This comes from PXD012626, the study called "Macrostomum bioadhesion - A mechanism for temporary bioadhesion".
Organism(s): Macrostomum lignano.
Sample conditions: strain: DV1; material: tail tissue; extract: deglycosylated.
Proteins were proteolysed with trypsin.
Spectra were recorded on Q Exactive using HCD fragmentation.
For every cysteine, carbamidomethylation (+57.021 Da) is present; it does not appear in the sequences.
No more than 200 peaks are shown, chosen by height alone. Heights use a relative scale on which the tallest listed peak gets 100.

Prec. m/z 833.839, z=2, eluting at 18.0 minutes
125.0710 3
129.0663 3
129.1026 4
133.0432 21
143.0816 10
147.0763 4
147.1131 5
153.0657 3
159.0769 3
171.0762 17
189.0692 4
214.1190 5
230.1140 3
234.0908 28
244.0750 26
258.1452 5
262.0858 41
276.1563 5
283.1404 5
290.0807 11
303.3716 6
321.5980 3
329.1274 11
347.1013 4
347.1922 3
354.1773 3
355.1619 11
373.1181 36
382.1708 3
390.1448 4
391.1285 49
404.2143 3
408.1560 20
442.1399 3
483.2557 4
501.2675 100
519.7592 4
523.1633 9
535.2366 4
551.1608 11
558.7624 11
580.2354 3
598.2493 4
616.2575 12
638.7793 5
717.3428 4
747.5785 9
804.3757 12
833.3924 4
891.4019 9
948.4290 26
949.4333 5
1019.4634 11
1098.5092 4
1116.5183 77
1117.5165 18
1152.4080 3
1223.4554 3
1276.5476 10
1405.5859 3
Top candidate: CTECPAGSSSEPGAEK (99%)
Molecular formula: C64H103N19O29S2; Share of listed intensity explained: 80%; Bonds covered: 13 of 15; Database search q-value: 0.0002; Precursor neutral mass: 1665.663 Da; Residues whose order the peaks leave open: C1-T2, S10-E11
Ion assignments: {"129.07": "int(AG)", "129.10": "y1-18", "133.04": "a1", "147.11": "y1", "234.09": "a2", "244.08": "b2-18", "258.15": "y2-18", "262.09": "b2", "276.16": "y2", "290.08": "int(EC)", "329.13": "int(CPA)", "347.19": "y3", "355.16": "int(EPGA)", "373.12": "b3-18", "391.13": "b3", "404.21": "y4", "483.26": "y5-18", "501.27": "y5", "523.16": "a4", "551.16": "b4", "558.76": "y12^2+", "638.78": "y13^2+", "717.34": "y7", "804.38": "y8", "891.40": "y9", "948.43": "y10", "949.43": "y10 isotope", "1019.46": "y11", "1098.51": "y12-18", "1116.52": "y12", "1117.52": "y12 isotope", "1276.55": "y13", "1405.59": "y14"}